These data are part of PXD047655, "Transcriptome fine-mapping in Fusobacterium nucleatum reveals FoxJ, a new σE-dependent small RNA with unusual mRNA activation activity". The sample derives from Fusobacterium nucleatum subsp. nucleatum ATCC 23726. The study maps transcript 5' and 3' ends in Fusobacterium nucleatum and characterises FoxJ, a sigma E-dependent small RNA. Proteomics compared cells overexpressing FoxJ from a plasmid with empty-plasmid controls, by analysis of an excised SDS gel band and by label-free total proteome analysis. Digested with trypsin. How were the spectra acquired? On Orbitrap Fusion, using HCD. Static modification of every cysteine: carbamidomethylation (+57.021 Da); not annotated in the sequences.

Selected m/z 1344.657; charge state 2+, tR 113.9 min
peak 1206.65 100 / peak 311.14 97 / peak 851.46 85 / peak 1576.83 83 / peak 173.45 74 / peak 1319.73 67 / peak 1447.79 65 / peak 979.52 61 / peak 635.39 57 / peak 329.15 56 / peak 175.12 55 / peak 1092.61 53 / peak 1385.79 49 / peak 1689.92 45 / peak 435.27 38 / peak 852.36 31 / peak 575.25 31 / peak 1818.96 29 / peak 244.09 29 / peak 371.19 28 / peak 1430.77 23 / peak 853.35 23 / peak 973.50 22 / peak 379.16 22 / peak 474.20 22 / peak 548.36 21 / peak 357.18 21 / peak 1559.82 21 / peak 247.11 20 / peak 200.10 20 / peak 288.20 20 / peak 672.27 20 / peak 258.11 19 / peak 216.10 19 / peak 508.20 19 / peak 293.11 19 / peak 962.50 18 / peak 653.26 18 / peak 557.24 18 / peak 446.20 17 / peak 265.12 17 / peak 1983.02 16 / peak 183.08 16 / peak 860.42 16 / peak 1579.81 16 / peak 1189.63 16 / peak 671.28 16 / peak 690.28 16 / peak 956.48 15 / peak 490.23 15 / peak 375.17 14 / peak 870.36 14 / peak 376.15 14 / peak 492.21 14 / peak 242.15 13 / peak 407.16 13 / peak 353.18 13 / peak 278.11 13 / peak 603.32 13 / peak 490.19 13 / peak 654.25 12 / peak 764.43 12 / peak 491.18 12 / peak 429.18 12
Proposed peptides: {"EAQYTNYEIEQLNLQSESLFIR": "secure, 99%"}
Monoisotopic mass: 2687.3079 Da
Share of listed intensity explained: 76%
Bond coverage: 17 of 21
Taxon: Fusobacterium nucleatum
Residues whose order the peaks leave open: E1-Q3, T5-Y7
Marked peaks:
- y1, 175.12
- b2-18, 183.08
- int AQ, 200.10
- int TN, 216.10
- int QL, 242.15
- int YT-18, 247.11
- int EQ, 258.11
- int YT, 265.12
- int NY, 278.11
- y2, 288.20
- int YE, 293.11
- b3-18, 311.14
- b3, 329.15
- int IEQ-18, 353.18
- int IEQ, 371.19
- int YTN, 379.16
- int NYE, 407.16
- y3, 435.27
- b4-18, 474.20
- b4, 492.21
- int TNYE, 508.20
- y4, 548.36
- b5-18, 575.25
- y5, 635.39
- b6-17, 690.28
- y6, 764.43
- y7, 851.46
- b7-18, 852.36
- b7-17, 853.35
- b7, 870.36
- y8-17, 962.50
- y8, 979.52
- y9, 1092.61
- y10-17, 1189.63
- y10, 1206.65
- y11, 1319.73
- y12-17, 1430.77
- y12, 1447.79
- y13-17, 1559.82
- y13, 1576.83
- y14, 1689.92
- y15, 1818.96